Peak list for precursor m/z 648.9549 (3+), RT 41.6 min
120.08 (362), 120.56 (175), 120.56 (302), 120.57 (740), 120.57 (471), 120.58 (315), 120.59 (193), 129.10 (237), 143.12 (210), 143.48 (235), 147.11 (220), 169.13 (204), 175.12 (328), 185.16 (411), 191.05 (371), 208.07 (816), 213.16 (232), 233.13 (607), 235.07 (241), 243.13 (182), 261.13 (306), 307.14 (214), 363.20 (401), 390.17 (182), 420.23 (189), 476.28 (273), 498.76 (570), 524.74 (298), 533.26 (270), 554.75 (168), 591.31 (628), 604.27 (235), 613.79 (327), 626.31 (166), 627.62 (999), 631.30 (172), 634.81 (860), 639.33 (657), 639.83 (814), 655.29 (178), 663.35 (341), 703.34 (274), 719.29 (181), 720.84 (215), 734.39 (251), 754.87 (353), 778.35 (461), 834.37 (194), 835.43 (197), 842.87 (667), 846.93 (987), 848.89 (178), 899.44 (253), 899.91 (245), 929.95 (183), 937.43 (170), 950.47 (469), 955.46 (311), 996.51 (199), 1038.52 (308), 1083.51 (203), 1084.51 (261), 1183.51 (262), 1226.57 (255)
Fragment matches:
- 147.11: y1 +K
- 307.14: y2 +C(cam)
- 420.23: y3 +I
- 663.35: y5 +N(deam)K
- 734.39: y6 +A
- 835.43: y7 +T
- 950.47: y8 +D
- 1226.57: y10 +FE
- 613.79: y10^2
- 720.84: y12^2 +DV
- 778.35: y13^2 +D
- 842.87: y14^2 +E
- 261.13: b2 +M(ox)L
- 390.17: b3 +E
- 719.29: b6 +DDV
- 129.10: y1-H2O
- 655.29: b6-CH4SO
- 233.13: a2
- 627.62: p-CH4SO^3
- 120.08: immonium F
Plausible peptides:
1) M(ox)LEDDVFEDTAN(deam)KIC(cam)K - 99%
Elemental formula: C81H129N19O32S2; Calculated monoisotopic mass: 1943.8492 Da; Backbone bonds with an ion: 11 of 15; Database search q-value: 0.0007; Taxon: Caenorhabditis elegans; Precursor neutral mass: 1943.843 Da; Residues the ladder does not order: M1-L2, D5-V6, F7-E8, N12-K13

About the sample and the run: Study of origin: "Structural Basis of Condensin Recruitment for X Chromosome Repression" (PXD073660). This one is from Caenorhabditis elegans. The study asks how the C. elegans dosage compensation condensin IDC is recruited to the X chromosomes and identifies SDC-3 as an adaptor binding the DPY-27 elbow. Purified recombinant condensin IDC subcomplexes and SDC-3 fragments were cross-linked with BS3 and analysed by cross-linking mass spectrometry to support cryo-EM structural modelling. Recorded for this sample: treatment: BS3 cross-linking; dose: 0.5 mM BS3; extract: in-gel trypsin digest of cross-linked bands. The digesting enzyme was trypsin. The mass spectrometer used for acquisition was Orbitrap Ascend.